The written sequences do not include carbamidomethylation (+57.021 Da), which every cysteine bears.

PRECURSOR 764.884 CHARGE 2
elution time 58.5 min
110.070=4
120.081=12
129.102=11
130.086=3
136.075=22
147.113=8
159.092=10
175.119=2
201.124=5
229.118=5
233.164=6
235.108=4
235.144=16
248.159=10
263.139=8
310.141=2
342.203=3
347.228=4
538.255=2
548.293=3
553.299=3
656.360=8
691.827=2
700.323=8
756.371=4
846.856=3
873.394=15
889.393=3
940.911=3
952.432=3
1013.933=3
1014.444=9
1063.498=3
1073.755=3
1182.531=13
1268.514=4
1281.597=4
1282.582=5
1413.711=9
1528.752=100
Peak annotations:
Imm-F 120.081
y1-H2O 129.102
y1-NH3 130.086
y1 147.113
Imm-W 159.092
a2 235.108
y2 248.159
int PPD 310.141
y3 347.228
y6 656.360
b12++ 691.827
parent-NH3++ 756.371
b7 873.394
b8-H2O 952.432
b10 1182.531
b11 1281.597
y12 1413.711
parent 1528.752
Candidate sequences:
* DFWGRPNPPDVTK | very likely
Mods: none
Monoisotopic mass: 1527.7470 Da
Share of listed intensity explained: 64%
Backbone bonds with an ion: 5 of 12
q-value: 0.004
Measured neutral mass: 1527.753 Da
Order taken from the database: F2-N7, P8-D10

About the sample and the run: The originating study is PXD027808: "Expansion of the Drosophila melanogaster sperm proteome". Derived from Drosophila melanogaster. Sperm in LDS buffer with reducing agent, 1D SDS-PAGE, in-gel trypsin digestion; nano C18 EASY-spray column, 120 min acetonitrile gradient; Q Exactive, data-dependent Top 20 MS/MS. Sample conditions: strain: w1118; material: sperm from seminal vesicles; time: 7 days old; medium: cornmeal medium. The protease here was trypsin. The instrument was Q Exactive.